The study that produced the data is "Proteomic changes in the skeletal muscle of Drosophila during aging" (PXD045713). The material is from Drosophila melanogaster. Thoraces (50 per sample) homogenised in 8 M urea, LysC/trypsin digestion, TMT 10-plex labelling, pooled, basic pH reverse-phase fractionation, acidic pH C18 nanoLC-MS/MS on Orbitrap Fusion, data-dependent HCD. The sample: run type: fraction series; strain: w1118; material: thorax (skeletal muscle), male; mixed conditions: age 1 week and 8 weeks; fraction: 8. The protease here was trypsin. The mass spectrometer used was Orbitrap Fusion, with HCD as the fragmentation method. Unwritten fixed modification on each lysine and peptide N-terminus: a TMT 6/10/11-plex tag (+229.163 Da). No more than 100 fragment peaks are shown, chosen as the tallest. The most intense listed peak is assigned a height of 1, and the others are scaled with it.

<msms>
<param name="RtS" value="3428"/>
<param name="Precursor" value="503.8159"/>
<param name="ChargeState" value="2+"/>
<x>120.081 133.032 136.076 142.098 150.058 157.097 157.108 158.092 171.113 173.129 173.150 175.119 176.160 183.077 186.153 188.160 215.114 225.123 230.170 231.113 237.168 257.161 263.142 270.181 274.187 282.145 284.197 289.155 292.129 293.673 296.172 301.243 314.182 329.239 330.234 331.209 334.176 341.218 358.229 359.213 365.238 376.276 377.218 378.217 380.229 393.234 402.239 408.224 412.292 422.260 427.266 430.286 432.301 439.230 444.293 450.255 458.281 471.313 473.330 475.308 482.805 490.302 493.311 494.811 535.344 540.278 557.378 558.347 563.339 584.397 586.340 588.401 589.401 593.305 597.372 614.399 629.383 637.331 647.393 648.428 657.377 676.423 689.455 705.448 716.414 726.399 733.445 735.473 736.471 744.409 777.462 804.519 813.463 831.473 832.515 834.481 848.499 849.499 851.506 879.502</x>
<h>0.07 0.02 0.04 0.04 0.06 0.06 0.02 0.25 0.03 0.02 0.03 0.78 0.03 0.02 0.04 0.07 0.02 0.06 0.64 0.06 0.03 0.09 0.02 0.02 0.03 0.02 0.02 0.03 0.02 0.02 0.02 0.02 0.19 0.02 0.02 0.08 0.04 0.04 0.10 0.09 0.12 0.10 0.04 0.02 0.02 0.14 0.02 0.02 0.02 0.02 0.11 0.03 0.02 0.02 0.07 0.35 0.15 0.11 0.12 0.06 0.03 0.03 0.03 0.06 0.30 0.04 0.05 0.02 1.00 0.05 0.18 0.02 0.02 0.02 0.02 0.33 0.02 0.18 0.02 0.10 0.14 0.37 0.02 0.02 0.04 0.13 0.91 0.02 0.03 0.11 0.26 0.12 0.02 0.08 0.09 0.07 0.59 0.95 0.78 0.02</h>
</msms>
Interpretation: YGLIGVR [99%]
Chemical formula: C44[13C]4H80N11[15N]O11
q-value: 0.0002
From protein: Short stop, isoform H (shot, A1Z9J3)
Residues: 5669-5675
Precursor neutral mass: 1005.617 Da
Order not fixed by the main ion series: none
Peak identities: imm Y (136.076); GV internal (157.097); y1-H2O (157.108); y1-NH3 (158.092); GL internal (171.113); y1 (175.119); cleaved tag (230.170); y2-NH3 (257.161); IGV internal (270.181); y2 (274.187); GLI internal (284.197); y3-NH3 (314.182); y3 (331.209); GLIG internal (341.218); a1 (365.238); b1 (393.234); a2 (422.260); y4-NH3 (427.266); y4 (444.293); b2 (450.255); parent-H2O++ (494.811); a3 (535.344); y5 (557.378); b3 (563.339); y6-NH3 (597.372); y6 (614.399); a4 (648.428); b4 (676.423); a5 (705.448); b5 (733.445); a6 (804.519); b6 (832.515)